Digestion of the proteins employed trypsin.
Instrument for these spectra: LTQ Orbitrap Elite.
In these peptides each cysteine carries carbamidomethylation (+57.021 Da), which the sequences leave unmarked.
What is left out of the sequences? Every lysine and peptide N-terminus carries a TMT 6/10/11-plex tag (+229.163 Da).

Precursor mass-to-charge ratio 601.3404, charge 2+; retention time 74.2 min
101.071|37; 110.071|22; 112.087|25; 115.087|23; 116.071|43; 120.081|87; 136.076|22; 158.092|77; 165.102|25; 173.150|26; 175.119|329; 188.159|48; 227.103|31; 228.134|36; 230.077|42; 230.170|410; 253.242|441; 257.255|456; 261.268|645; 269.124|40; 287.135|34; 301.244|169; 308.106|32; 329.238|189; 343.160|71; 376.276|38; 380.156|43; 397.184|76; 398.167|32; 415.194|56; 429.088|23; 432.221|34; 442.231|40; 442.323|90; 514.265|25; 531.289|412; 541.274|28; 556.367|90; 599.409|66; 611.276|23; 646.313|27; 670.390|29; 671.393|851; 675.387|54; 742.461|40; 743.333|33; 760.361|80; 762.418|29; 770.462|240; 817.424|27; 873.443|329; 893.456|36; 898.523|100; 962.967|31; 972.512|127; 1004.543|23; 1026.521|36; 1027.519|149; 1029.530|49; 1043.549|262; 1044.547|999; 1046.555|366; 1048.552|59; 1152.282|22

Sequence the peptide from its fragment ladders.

The precursor at m/z 601.3404, charge 2+, has a neutral mass of 1200.666 Da.

Reading the y ions from the C-terminus, with water plus a proton (19.018) as the start:
y1 175.119: +156.101 = R
y3 432.221: +257.102 = perhaps A + W, or C(+57.02) + P, or E + Q (order unknown)
y4 531.289: +99.068 = V
y5 646.313: +115.024 = D
y6 760.361: +114.048 = N
y7 873.443: +113.082 = L/I
Beyond the last y ion, up to the whole peptide (MH+): 328.23 = V with the terminal +229.16

The b-ion series, read from the N-terminus, with a start of 1.007 (one proton):
b1 329.238: +328.231 = V with the terminal +229.16
b2 442.323: +113.085 = L/I
b3 556.367: +114.044 = N
b4 671.393: +115.026 = D
b5 770.462: +99.069 = V
b6 898.523: +128.061 = Q
Between the last b ion and the whole peptide (MH+ - H2O): 285.14 = perhaps E + R, or V + W (order unknown)

From b 898.523, y 175.119 and the neutral mass: 129.04 = E

It matches VLNDVQER, which is 1200.667 Da by calculation. Note that the steps do not separate L from I.

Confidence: secure
Assignments:
101.071,imm(Q)
112.087,imm(R-17)
158.092,y1-17
175.119,y1
230.170,whole tag
287.135,y2-17
301.244,a1
329.238,b1
343.160,int LND
415.194,y3-17
432.221,y3
442.231,int LNDV
442.323,b2
514.265,y4-17
531.289,y4
556.367,b3
646.313,y5
671.393,b4
743.333,y6-17
760.361,y6
770.462,b5
873.443,y7
898.523,b6